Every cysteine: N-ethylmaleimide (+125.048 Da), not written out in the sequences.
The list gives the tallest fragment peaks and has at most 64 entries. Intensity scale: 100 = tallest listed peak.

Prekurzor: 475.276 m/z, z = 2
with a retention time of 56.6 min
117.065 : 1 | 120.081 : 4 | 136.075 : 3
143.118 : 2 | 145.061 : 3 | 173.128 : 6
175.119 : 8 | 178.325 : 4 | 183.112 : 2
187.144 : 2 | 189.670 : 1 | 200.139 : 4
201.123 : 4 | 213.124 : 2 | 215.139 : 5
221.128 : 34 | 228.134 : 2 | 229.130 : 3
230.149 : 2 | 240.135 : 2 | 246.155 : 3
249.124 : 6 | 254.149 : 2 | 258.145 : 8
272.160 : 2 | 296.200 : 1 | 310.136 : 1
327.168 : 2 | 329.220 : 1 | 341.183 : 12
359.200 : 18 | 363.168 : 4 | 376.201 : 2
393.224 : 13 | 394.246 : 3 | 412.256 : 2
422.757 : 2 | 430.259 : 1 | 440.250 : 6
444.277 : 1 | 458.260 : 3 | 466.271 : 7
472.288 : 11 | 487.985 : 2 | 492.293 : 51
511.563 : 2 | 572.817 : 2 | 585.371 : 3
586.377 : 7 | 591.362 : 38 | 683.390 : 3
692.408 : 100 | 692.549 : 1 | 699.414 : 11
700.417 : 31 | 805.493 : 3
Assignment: SGITVVFAR (leaning, 80%); SGLTVVFAR (doubtful, 20%)
These differ only by I and L, which have the same mass.
Neutral mass: 948.537 Da
Peak annotations, assuming the first: 692.408 -> y6 | 492.293 -> y4 | 591.362 -> y5 | 393.224 -> y3 | 341.183 -> b4-H2O | 258.145 -> b3 | 175.119 -> y1 | 466.271 -> parent-H2O(2+) | 173.128 -> internal-TV-CO | 440.250 -> b5-H2O | 215.139 -> internal-IT | 120.081 -> Imm-F | 201.123 -> internal-TV | 145.061 -> b2 | 246.155 -> y2 | 458.260 -> b5 | 805.493 -> y7 | 394.246 -> y7-H2O(2+) | 229.130 -> y2-NH3 | 376.201 -> y3-NH3 | 230.149 -> a3 | 183.112 -> internal-TV-H2O | 254.149 -> internal-GIT-H2O | 187.144 -> internal-IT-CO | 240.135 -> b3-H2O | 422.757 -> y8-H2O(2+) | 272.160 -> internal-GIT | 117.065 -> a2

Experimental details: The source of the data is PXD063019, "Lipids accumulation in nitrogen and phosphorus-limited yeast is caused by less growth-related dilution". Species in the dataset: Yarrowia lipolytica and Rhodotorula toruloides. The sample: strain: IFO0880; material: cells; method: label-free data-dependent acquisition, Orbitrap Fusion Lumos. Proteins were cut into peptides with trypsin. Ion dissociation was performed by HCD.